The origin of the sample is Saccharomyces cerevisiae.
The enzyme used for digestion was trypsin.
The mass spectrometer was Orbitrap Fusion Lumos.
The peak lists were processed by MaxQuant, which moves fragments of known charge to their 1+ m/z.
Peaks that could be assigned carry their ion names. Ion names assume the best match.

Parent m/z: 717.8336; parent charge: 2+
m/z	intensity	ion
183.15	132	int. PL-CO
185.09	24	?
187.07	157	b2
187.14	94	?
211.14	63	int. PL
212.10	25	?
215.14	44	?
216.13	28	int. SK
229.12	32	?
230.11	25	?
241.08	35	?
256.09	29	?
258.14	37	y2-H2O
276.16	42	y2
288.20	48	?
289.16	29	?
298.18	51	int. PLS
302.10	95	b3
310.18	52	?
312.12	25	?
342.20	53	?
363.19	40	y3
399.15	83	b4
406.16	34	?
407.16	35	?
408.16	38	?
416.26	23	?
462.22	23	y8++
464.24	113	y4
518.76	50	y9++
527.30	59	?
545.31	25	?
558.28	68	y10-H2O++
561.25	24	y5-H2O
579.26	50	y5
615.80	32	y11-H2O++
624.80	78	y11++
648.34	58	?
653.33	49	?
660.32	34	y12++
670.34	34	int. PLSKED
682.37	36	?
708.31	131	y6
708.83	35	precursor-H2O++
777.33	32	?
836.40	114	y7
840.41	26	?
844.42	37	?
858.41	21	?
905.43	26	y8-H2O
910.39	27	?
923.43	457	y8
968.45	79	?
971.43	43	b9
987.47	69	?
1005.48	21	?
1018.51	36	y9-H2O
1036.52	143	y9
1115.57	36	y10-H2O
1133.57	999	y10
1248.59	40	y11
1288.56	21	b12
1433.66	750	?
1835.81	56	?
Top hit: DADPLSKEDTSEK
Conf.: very strong, 99%
Mods: none; Monoisotopic mass: 1433.6522 Da; Bond coverage: 12 of 12; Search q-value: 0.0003; Organism: Saccharomyces cerevisiae; Precursor neutral mass: 1433.653 Da; Specificity: one end was not made by the enzyme